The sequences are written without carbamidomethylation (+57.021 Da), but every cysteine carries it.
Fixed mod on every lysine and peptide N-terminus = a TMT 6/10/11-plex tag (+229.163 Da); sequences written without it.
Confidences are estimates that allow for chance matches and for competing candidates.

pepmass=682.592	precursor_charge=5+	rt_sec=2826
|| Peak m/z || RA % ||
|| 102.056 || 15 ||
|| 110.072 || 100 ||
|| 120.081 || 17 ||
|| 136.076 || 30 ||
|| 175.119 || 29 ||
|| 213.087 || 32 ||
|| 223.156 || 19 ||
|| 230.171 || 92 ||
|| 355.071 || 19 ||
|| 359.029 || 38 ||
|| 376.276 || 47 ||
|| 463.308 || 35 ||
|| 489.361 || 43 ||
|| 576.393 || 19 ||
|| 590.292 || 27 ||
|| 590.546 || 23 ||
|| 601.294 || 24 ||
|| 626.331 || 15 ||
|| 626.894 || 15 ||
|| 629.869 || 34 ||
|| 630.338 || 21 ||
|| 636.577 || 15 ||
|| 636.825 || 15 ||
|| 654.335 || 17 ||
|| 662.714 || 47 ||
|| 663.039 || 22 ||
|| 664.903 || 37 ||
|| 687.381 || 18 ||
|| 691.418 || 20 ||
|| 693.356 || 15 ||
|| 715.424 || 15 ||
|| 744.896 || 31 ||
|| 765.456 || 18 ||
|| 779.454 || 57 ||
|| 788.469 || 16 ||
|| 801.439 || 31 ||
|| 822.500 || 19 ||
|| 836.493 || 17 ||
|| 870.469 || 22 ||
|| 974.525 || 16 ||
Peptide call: NTQGILKDTQLHLDDALRGQEDLK
Confidence in the match: 90%
Chemical formula: C139[13C]12H253N38[15N]3O47 | Theoretical neutral mass: 3407.8981 Da | Bond coverage: 10 of 23
Annotated peaks: 110.07 (imm. H) | 230.17 (tag ion) | 779.45 (b10++) | 376.28 (y1) | 489.36 (y2) | 664.90 (b8++) | 629.87 (y9++) | 801.44 (y12++) | 744.90 (y11++) | 630.34 (b4) | 687.38 (y10++) | 102.06 (imm. E) | 715.42 (b9++)

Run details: The analysed material came from Mus musculus. Sample conditions: strain: C57BL/6 background; material: tibialis anterior muscle; health: mixed: healthy and Duchenne muscular dystrophy models; time: 80 weeks of age; multiplexed genotypes: wild type, mdx, mdx52 (3 mice each); fraction: IEF fraction 70. The protease here was trypsin. Peptides were fragmented with HCD and the spectra were recorded on Q Exactive.